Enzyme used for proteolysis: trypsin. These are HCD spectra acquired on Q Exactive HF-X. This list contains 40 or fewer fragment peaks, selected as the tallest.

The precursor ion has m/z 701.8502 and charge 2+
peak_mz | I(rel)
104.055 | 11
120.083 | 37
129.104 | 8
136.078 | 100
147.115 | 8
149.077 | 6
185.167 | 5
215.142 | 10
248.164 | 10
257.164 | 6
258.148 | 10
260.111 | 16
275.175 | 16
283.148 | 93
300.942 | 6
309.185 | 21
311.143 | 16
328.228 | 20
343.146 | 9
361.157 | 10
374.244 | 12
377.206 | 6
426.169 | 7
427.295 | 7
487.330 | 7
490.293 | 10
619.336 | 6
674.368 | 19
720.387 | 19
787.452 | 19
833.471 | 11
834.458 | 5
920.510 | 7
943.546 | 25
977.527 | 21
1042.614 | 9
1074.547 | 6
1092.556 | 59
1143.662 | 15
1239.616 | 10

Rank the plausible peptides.
YFN[Deamidated]GSITELETK
Estimated probability: 0.99

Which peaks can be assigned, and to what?
120.083	immonium F
129.104	y1-H2O
136.078	immonium Y
147.115	y1
215.142	IT internal
248.164	y2
258.148	GSI internal
283.148	a2
311.143	b2
377.206	y3
426.169	b3
490.293	y4
619.336	y5
720.387	y6
833.471	y7
920.510	y8
977.527	y9
1074.547	y10-H2O
1092.556	y10
1239.616	y11

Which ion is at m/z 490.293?
The peak at m/z 490.293 is y4: the last 4 residues (LETK), charge 1+.

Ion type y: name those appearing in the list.
y1, y2, y3, y4, y5, y6, y7, y8, y9, y10 and y11.

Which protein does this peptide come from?
bis(5'-nucleosyl)-tetraphosphatase (symmetrical) (yqeK, A0A9Q3XVP4, Leuconostoc gasicomitatum), residues 4 to 15.

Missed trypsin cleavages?
The peptide contains none.